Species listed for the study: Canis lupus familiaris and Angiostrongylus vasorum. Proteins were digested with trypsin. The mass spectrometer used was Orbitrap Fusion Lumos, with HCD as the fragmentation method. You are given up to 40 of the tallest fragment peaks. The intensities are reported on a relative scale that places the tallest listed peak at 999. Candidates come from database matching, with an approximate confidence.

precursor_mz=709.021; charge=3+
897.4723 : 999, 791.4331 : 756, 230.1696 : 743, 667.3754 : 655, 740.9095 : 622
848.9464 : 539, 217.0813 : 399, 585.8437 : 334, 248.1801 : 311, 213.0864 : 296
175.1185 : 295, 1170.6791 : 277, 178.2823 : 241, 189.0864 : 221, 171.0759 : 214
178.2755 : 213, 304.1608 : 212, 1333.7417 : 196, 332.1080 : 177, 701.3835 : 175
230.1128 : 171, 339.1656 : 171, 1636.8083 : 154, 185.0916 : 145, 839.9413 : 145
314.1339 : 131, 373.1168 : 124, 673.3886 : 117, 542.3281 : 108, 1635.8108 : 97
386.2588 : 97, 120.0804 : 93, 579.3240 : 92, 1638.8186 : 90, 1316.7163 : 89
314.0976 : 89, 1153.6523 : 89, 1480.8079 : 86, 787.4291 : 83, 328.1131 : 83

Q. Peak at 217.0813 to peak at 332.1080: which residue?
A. The gap equals 115.0267 and corresponds to aspartate (D), which has a residue mass of 115.0269.

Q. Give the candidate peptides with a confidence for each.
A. {"TDDPDTFYSFK(tmt)YQIR": "99%"}

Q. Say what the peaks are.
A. y12(2+) = 897.47, y10(2+) = 791.43, tag ion = 230.17, y8(2+) = 667.38, y9(2+) = 740.91, y11(2+) = 848.95, b2 = 217.08, y7(2+) = 585.84, int. DP = 213.09, y1 = 175.12, y7 = 1170.68, a2 = 189.09, y8 = 1333.74, b3 = 332.11, int. DP-CO = 185.09, y11-H2O(2+) = 839.94, int. PDT = 314.13, y6(2+) = 542.33, Imm-F = 120.08, y4 = 579.32, y8-NH3 = 1316.72, b3-H2O = 314.10, y7-NH3 = 1153.65, y9 = 1480.81, int. DDP = 328.11